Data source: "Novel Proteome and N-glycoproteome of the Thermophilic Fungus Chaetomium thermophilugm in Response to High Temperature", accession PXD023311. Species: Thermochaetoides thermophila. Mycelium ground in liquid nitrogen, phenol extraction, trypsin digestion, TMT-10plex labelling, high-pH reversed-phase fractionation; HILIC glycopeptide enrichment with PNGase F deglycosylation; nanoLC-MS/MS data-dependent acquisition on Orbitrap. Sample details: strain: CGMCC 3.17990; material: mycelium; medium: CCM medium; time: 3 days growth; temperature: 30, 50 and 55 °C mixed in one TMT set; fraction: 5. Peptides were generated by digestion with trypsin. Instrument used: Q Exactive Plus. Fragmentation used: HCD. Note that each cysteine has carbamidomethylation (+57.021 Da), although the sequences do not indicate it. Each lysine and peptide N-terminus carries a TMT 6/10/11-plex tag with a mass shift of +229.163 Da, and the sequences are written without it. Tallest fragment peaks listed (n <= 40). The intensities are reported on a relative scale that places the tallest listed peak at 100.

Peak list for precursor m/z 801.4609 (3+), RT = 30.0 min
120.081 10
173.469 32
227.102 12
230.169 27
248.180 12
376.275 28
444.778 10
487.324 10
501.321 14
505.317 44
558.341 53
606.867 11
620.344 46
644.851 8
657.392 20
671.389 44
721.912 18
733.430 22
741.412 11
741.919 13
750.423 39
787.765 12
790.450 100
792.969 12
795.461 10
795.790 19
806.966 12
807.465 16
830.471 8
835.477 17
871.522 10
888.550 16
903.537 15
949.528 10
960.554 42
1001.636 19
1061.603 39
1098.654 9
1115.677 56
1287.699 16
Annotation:
| m/z | ion |
|---|---|
| 376.275 | y1 +K |
| 505.317 | y2 +E |
| 620.344 | y3 +D |
| 733.430 | y4 +L |
| 790.450 | y5 +G |
| 903.537 | y6 +L |
| 960.554 | y7 +G |
| 1061.603 | y8 +T |
| 1287.699 | y10 +PE |
| 888.550 | b5 |
| 444.778 | b5++ |
| 1001.636 | b6 +I |
| 501.321 | b6++ |
| 1115.677 | b7 +N |
| 558.341 | b7++ |
| 606.867 | b8++ +P |
| 671.389 | b9++ +E |
| 721.912 | b10++ +T |
| 750.423 | b11++ +G |
| 806.966 | b12++ +L |
| 835.477 | b13++ +G |
| 949.528 | b15++ +LD |
| 871.522 | b5-NH3 |
| 1098.654 | b7-NH3 |
| 741.412 | b11-H2O++ |
| 795.461 | precursor-H2O+++ |
| 795.790 | precursor-NH3+++ |
| 227.102 | PE internal |
| 120.081 | imm. F |
| 230.169 | cleaved tag |
| 741.919 | b11-H2O++ 13C |
| 807.465 | b12++ 13C |
Proposed sequence: IREFLINPETGLGLDEK
Confidence in the match: confident, 99%
PTMs: only the fixed ones; Calculated mass: 2401.3623 Da; Precursor error: -0.6 ppm; Explained intensity: 88%; Bond coverage: 12 of 16; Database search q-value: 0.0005; Species: Chaetomium thermophilum; Precursor neutral mass: 2401.361 Da; Stretches of unproven order: I1-L5